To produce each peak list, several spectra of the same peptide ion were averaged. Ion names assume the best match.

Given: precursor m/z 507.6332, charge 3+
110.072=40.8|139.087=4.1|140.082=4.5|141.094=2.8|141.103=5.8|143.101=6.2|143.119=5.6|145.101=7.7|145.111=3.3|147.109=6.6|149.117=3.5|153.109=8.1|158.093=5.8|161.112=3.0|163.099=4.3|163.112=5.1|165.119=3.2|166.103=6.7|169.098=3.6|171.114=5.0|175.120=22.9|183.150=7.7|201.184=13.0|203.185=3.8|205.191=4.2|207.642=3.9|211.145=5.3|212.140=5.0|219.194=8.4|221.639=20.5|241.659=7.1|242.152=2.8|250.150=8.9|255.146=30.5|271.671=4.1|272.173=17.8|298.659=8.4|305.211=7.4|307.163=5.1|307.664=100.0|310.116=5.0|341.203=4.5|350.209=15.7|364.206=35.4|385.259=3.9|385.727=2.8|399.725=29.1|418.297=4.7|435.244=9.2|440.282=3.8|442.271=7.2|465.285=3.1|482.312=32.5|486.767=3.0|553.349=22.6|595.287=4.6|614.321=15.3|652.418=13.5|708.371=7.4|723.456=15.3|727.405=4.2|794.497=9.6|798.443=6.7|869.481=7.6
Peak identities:
175.120 y1 +R
272.173 y2 +P
385.259 y3 +L
482.312 y4 +P
241.659 y4++
553.349 y5 +A
652.418 y6 +V
723.456 y7 +A
794.497 y8 +A
442.271 b1 +[iTRAQ8plex]-H
221.639 b1++
250.150 b2++ +G
614.321 b3 +D
307.664 b3++
727.405 b4 +L
364.206 b4++
798.443 b5 +A
399.725 b5++
869.481 b6 +A
435.244 b6++
158.093 y1-NH3
255.146 y2-NH3
465.285 y4-NH3
298.659 b3-H2O++
141.103 internal-AP-CO
143.119 internal-AV-CO
169.098 internal-AP
171.114 internal-AV
183.150 internal-PL-CO
211.145 internal-PL
242.152 internal-AAV
110.072 imm H
305.211 tag ion
Match: [iTRAQ8plex]-HGDLAAVAPLPR - 99%
PTMs: an iTRAQ 8-plex tag on the N-terminus; Chemical formula: C61[13C]7H113N20[15N]O18; Calculated mass: 1519.8778 Da; Matched intensity: 76%; Cleavages seen: 11 of 11; Source protein: Anaerobic dimethyl sulfoxide reductase chain B (dmsB, P18776); Protein's organism: Escherichia coli; Order not fixed by the main ion series: none

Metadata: Sample species: Escherichia coli. Fragmented using HCD.